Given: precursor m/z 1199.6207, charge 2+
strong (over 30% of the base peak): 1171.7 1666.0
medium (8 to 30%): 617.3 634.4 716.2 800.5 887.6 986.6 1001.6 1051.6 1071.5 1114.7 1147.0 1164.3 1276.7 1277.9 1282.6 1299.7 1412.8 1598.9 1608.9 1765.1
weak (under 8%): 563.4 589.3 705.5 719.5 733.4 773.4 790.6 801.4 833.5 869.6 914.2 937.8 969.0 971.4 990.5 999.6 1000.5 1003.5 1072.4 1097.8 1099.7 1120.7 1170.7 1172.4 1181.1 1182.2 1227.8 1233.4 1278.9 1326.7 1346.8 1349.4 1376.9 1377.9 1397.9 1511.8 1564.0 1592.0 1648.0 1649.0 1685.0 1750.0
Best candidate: [Carbamidomethyl]-LGGYDAVGPVLQGLNSPVNDLSR (weak); else LGGYD[Carbamidomethyl]AVGPVLQGLNSPVNDLSR (very weak)
The peaks do not settle the modification site.
Assignments (top candidate): b5 (563.4), b6-NH3 (617.3), b6 (634.4), a7 (705.5), b7 (733.4), b8-NH3 (773.4), b8 (790.6), y7 (800.5), y7 M+1 (801.4), y16++ (833.5), y8 or b9 (887.6), b10 (986.6), y9 (1001.6), b11 (1099.7), y10 (1114.7), y11 (1171.7), b12 (1227.8), y12 (1299.7), b14 (1397.9), y13 (1412.8), y15-NH3 (1592.0), b16 (1598.9), y15 (1608.9), y16-H2O (1648.0), y16-NH3 (1649.0), y16 (1666.0), y17 (1765.1)

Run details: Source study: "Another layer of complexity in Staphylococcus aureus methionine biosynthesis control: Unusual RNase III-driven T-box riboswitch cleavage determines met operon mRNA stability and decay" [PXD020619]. The material is from Staphylococcus aureus subsp. aureus str. Newman. The sample: strain: Newman; material: cells; medium: chemically defined medium without methionine; treatment: methionine addition after methionine deprivation; dose: 10 mM methionine. The peptides result from digestion with trypsin. Fragment m/z values are accurate only to about 0.5.